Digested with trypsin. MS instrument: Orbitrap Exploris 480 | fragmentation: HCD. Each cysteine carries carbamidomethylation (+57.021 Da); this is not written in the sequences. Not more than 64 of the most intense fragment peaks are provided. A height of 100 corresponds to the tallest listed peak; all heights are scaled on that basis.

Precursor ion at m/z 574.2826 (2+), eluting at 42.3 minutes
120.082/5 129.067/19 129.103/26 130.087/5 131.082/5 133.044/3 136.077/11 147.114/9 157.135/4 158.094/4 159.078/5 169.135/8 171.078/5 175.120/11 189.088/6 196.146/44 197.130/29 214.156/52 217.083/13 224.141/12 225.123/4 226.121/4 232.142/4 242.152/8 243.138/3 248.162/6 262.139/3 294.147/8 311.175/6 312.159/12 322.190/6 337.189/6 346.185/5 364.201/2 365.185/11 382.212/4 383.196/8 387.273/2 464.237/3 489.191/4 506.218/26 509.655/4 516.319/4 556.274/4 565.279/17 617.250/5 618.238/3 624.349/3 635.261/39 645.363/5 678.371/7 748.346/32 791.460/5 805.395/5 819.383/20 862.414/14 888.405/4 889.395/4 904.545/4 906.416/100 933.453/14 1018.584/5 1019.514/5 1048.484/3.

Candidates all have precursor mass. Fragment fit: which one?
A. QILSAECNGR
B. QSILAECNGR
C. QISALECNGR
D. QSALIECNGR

C
Ion types: b and y; matched: 7 for A, 6 for B, 9 for C and 6 for D.

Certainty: firm
Peak assignments: SA-CO internal = 131.082 | immonium C(cam) = 133.044 | y1-NH3 = 158.094 | SA internal = 159.078 | y1 = 175.120 | a2 = 214.156 | b2-H2O = 224.141 | b2-NH3 = 225.123 | y2 = 232.142 | b2 = 242.152 | LE internal = 243.138 | b3-H2O = 311.175 | b3-NH3 = 312.159 | y3 = 346.185 | b4-H2O = 382.212 | b4-NH3 = 383.196 | y4-NH3 = 489.191 | y4 = 506.218 | precursor-H2O^2 = 565.279 | y5-H2O = 617.250 | y5-NH3 = 618.238 | y5 = 635.261 | y6 = 748.346 | y7 = 819.383 | y8-H2O = 888.405 | y8-NH3 = 889.395 | y8 = 906.416
Another precursor seems to contribute: TDAGCEELVR, charge 2, m/z 575.27; its peaks: b2 = 217.083 | y3 = 387.273 | y4 = 516.319 | y5 = 645.363 | y6 = 805.395 | y7 = 862.414 | y8 = 933.453 | y9 = 1048.484